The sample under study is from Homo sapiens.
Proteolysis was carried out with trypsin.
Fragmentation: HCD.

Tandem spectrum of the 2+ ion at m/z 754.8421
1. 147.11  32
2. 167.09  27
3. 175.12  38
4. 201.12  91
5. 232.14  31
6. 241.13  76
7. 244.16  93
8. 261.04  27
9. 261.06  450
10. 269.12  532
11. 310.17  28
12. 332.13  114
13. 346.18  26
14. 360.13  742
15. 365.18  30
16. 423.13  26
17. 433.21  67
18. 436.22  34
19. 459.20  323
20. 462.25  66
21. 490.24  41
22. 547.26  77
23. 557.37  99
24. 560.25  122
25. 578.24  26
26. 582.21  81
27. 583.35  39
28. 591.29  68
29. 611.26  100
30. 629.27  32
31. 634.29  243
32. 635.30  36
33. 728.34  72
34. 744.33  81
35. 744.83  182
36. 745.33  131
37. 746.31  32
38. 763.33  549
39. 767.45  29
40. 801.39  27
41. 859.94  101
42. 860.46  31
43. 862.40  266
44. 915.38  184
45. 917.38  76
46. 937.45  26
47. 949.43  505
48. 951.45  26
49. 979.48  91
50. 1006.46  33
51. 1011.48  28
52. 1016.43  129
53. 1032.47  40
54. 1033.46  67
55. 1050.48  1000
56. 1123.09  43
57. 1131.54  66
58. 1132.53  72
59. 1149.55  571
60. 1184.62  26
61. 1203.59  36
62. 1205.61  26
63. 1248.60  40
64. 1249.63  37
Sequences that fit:
- (carb)-GC(cam)VVTSVESNSNGR [high, 99%]
Modifications: carbamylation on the N-terminus and carbamidomethylation on C2
Elemental formula: C57H97N21O25S
Precursor error: +0.7 ppm
Matched intensity: 66%
Source protein: Pleckstrin (PLEK, P08567)
Position in protein: 294-307
Assigned peaks: [(175.12, "y1"), (201.12, "internal VT"), (232.14, "y2"), (261.06, "b2"), (346.18, "y3"), (360.13, "b3"), (433.21, "y4"), (459.20, "b4"), (547.26, "y5"), (560.25, "b5"), (629.27, "b6-H2O"), (634.29, "y6"), (728.34, "b7-H2O"), (745.33, "y7-H2O"), (763.33, "y7"), (862.40, "y8"), (949.43, "y9"), (1032.47, "y10-H2O"), (1033.46, "y10-NH3"), (1050.48, "y10"), (1131.54, "y11-H2O"), (1132.53, "y11-NH3"), (1149.55, "y11")]